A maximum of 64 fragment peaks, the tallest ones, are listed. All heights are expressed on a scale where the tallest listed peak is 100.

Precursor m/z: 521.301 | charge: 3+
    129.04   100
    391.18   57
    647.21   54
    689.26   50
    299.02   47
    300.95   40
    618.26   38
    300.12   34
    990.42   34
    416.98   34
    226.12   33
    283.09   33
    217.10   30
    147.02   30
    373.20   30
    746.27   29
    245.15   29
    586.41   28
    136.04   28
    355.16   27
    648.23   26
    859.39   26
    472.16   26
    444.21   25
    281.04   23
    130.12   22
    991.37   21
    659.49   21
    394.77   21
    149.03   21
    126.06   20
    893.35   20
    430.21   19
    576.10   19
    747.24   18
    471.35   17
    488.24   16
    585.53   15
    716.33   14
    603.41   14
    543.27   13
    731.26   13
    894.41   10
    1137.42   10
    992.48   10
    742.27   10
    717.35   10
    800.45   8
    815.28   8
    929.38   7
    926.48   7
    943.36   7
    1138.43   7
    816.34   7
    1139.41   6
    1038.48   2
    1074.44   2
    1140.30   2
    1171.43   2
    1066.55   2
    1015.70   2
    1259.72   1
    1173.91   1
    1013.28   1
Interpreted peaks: y1 (147.02); y3 (391.18); y5 (576.10); y6 (647.21); y7 (746.27); y8 (893.35); y9 (990.42); y10 (1137.42); b3++ (149.03); b7 (816.34); b11++ (586.41); y1-H2O (129.04); y6 isotope (648.23); y7 isotope (747.24); y8 isotope (894.41); y9 isotope (991.37); y10 isotope (1138.43)
Putative peptide: KAPKFPFVAGQPFK
Posterior probability: 0.99
Close rivals: n/a
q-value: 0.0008
Measured neutral mass: 1560.881 Da
Stretches of unproven order: K1-P3, G10-Q11, P12-F13

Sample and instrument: In terms of species, the sample is from Xenopus laevis. Recorded for this sample: material: egg extract; extract: biotinylated H3.3 N-terminal tail peptide pull-down, streptavidin beads. enzyme=trypsin. Mass spectrometer: Orbitrap Fusion. Fragmentation method: HCD. MS2 resolution: low (0.5 m/z tolerance).